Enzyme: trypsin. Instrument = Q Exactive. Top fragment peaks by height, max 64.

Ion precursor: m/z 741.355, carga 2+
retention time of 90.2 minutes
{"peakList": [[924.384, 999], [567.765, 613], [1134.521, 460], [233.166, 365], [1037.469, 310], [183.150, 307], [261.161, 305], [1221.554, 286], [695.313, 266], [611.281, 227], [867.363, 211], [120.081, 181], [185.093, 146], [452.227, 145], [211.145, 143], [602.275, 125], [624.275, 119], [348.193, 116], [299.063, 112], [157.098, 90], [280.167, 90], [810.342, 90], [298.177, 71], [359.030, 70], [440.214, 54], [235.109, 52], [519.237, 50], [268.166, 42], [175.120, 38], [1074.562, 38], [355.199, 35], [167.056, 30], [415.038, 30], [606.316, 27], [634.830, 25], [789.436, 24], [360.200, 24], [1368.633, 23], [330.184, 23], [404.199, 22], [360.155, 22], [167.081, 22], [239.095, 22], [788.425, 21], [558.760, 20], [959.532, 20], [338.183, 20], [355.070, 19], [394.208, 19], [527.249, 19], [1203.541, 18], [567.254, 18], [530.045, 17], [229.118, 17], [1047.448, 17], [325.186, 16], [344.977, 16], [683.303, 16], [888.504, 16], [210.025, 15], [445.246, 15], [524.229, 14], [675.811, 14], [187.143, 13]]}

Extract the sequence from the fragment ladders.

Precursor (2+) at m/z 741.355: neutral mass 1480.695 Da.

y ladder, read from the C-terminal end, beginning with water plus a proton (19.018):
y1 175.120: +156.102 = R
y2 338.183: +163.063 = Y
y3 452.227: +114.044 = N
y4 567.254: +115.027 = D
y5 624.275: +57.021 = G
y6 695.313: +71.038 = A
y7 810.342: +115.029 = D
y8 867.363: +57.021 = G
y9 924.384: +57.021 = G
y10 1037.469: +113.085 = L/I
y11 1134.521: +97.052 = P
y12 1221.554: +87.033 = S
y13 1368.633: +147.079 = F
Beyond the last y ion, up to the whole peptide (MH+): 113.07 = L/I

From the N-terminus, the b series, with one proton (1.007) as its origin:
b2 261.161: +260.154 = maybe F + L/I; order not shown
b3 348.193: +87.032 = S
b4 445.246: +97.053 = P

The match is LFSPLGGDAGDNYR (calculated mass 1480.695 Da). The steps do not tell L from I, so the letters chosen there are not shown by the ladders.

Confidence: firm, 99%
Peak identities: {"120.081": "F immonium", "157.098": "SP-28 internal", "167.081": "SP-18 internal", "175.120": "y1", "183.150": "PL-28 internal", "185.093": "SP internal", "211.145": "PL internal", "233.166": "a2", "235.109": "FS internal", "261.161": "b2", "268.166": "PLG internal", "280.167": "SPL-18 internal", "298.177": "SPL internal", "325.186": "PLGG internal", "330.184": "b3-18", "338.183": "y2", "348.193": "b3", "355.199": "SPLG internal", "440.214": "PLGGD internal", "445.246": "b4", "452.227": "y3", "519.237": "y10^2", "558.760": "y11-18^2", "567.254": "y4", "567.765": "y11^2", "602.275": "y12-18^2", "611.281": "y12^2", "624.275": "y5", "675.811": "y13-18^2", "695.313": "y6", "810.342": "y7", "867.363": "y8", "924.384": "y9", "1037.469": "y10", "1134.521": "y11", "1203.541": "y12-18", "1221.554": "y12", "1368.633": "y13"}